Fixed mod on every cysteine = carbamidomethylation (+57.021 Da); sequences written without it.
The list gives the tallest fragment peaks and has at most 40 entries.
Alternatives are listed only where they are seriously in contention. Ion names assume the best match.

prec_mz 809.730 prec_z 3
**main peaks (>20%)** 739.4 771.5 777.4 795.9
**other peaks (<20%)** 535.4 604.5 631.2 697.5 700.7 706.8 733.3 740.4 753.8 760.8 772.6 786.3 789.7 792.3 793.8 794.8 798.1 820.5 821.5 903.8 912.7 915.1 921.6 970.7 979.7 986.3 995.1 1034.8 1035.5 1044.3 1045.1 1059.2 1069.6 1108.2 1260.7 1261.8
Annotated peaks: 604.5: y(5), 820.5: y(7) +SE, 921.6: y(8) +T, 1260.7: y(11) +PEL, 631.2: y(11) 2+, 915.1: y(16) 2+, 979.7: y(17) 2+ +E, 1044.3: y(18) 2+ +E, 1108.2: y(19) 2+ +K, 697.5: b(12) 2+, 753.8: b(13) 2+ +L, 912.7: b(16) 2+ +TSE, 970.7: y(17)-H2O 2+, 995.1: y(18)-H3PO4 2+, 1059.2: y(19)-H3PO4 2+, 1069.6: b(10)-H3PO4, 535.4: b(10)-H3PO4 2+, 733.3: y(6) or y(19)-H2O 3+, 739.4: y(19) 3+ or b(7)-H2O, 1034.8: y(9) or y(18)-H2O 2+, 777.4: parent-H3PO4 3+, 1261.8: y(11) isotope
Call: LVKEESARSS(+79.97)PELTSESLTQR
Confidence in the match: 0.50
Alternative assignments: LVKEES(+79.97)ARSSPELTSESLTQR - 0.35; LVKEESARS(+79.97)SPELTSESLTQR - 0.15
From protein: Supervillin (Svil, Q8K4L3)

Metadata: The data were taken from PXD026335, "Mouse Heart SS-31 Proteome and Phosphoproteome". The sample originates from Mus musculus. Experimental condition: material: heart; extract: phosphopeptide enrichment (Fe-IMAC); method: LTQ Orbitrap Velos, CID ion trap MS/MS. The peptides come from proteins digested with trypsin. Fragmentation technique: CID. Fragment masses are of low resolution, good to about 0.5 m/z.